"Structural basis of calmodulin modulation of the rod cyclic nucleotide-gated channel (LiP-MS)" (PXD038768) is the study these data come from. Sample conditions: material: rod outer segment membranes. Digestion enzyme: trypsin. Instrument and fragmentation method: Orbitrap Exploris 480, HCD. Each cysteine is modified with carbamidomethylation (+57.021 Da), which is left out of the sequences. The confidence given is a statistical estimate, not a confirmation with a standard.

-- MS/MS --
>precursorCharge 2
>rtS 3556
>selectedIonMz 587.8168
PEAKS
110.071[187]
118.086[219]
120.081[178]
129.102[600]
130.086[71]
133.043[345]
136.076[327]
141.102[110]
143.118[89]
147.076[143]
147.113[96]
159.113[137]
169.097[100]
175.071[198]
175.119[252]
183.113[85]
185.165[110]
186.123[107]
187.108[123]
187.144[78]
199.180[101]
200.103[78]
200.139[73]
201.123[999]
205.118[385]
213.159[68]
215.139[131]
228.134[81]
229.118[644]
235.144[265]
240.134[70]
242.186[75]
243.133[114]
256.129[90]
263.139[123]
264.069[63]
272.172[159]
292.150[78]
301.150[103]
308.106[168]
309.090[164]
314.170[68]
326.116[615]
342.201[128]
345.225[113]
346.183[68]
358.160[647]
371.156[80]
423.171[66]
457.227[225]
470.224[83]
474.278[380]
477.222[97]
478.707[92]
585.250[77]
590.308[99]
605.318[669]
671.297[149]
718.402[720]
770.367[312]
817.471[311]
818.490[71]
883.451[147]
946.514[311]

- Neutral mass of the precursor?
  1173.619 Da. Working: subtract the proton mass 1.00728 from the m/z, then multiply by 2.

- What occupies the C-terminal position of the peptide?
  Lysine, symbol K.

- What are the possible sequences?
  DIEVIMGGGRK - confident, 99%

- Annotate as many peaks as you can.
  y1-H2O at 129.102; y1-NH3 at 130.086; y1 at 147.113; a2 at 201.123; b2 at 229.118; int(IEV) at 342.201; b3 at 358.160; b4 at 457.227; y5 at 474.278; y6 at 605.318; y7 at 718.402; y8 at 817.471; y9 at 946.514

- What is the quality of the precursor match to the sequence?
  Calc. m/z 587.8161, error +1.2 ppm.

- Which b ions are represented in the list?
  b2, b3 and b4.

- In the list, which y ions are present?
  y1, y5, y6, y7, y8 and y9.